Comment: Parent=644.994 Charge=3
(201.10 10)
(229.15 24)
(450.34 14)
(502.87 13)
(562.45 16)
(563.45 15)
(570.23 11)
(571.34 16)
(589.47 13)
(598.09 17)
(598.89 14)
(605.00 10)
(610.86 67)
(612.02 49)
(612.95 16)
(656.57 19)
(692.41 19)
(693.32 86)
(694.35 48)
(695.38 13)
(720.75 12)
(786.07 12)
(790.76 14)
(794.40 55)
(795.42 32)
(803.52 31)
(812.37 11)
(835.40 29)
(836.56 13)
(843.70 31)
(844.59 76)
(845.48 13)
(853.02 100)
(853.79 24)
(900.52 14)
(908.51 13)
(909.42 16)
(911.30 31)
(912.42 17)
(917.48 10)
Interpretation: VEVFEHAVNNTAGDDLAK(+4) (0.99)
Molecular formula: C83H125[2H]4N23O30 | Monoisotopic mass: 1931.9527 Da | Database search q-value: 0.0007 | Source protein: Serine/threonine-protein kinase mTOR (MTOR, P42345) | Measured neutral mass: 1931.960 Da
Labelled peaks:
ion	m/z
y(4)	450.34
y(7)	693.32
y(8)	794.40
y(9)	908.51
y(15)²⁺	803.52
y(16)²⁺	853.02
y(17)²⁺	917.48
b(2)	229.15
b(7)	812.37
b(8)	911.30
b(10)²⁺	570.23
y(10)-H2O²⁺	502.87
a(2)	201.10
b(12)²⁺ or y(13)-H2O²⁺	656.57
y(7) 13C	694.35
y(8) 13C	795.42
b(8) 13C	912.42

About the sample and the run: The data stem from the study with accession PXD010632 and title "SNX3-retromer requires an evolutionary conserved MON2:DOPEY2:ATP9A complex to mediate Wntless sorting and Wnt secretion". Sample organism: Homo sapiens. SILAC-labelled (light/medium/heavy) RPE-1 cells lysed in NP40 buffer; GFP nanotrap immunoisolation; pooled beads eluted in LDS buffer; SDS-PAGE separation; LC-MS/MS on LTQ Orbitrap Velos. Sample conditions: strain: RPE-1; material: cell lysate; extract: GFP nanotrap immunoprecipitation; silac channels: GFP (light), GFP-SNX3 (medium), GFP-SNX12 (heavy). Protein digestion was performed with trypsin. Spectra were acquired by CID fragmentation; the instrument was LTQ Orbitrap Velos. Fragment masses are of low resolution, good to about 0.5 m/z.